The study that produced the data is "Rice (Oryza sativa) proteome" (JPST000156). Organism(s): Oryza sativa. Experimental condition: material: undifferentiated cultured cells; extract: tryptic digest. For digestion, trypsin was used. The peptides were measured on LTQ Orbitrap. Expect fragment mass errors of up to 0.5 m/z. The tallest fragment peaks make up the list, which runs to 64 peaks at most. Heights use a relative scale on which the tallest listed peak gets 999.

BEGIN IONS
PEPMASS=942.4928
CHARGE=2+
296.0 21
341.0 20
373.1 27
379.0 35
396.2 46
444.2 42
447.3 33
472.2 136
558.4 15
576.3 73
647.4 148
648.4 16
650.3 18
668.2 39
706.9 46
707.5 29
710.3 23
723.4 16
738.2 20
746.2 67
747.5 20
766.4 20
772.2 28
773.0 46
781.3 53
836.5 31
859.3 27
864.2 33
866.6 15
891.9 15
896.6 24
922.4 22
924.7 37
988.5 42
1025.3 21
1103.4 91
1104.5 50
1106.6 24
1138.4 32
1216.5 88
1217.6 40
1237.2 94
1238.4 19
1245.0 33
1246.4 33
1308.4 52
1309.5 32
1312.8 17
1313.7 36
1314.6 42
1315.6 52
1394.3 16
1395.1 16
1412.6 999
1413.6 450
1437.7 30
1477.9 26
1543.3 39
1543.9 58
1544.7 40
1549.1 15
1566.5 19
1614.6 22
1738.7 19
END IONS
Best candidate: VGLAMPVLDELVAEEGNK
Assignment confidence: 0.99
PTMs: none; Formula: C82H138N20O28S; Theoretical neutral mass: 1882.9710 Da; Mass error: +0.0 ppm; Explained intensity: 70%; Bond coverage: 12 of 17; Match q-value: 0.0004; From protein: Caffeoyl-CoA O-methyltransferase (Os09g0481400, Q652C2); Location: 144-161; Species: Oryza sativa; Precursor neutral mass: 1882.971 Da
Identified fragments:
447.3,y4
576.3,y5
647.4,y6
746.2,y7
859.3,y8
988.5,y9
1103.4,y10
1216.5,y11
1315.6,y12
1412.6,y13
706.9,y13(2+)
772.2,y14(2+)
1614.6,y15
341.0,b4
472.2,b5
668.2,b7
781.3,b8
1025.3,b10
1138.4,b11
1437.7,b14
650.3,b7-H2O
444.2,a5
648.4,y6 iso1
1104.5,y10 iso1
1217.6,y11 iso1
1413.6,y13 iso1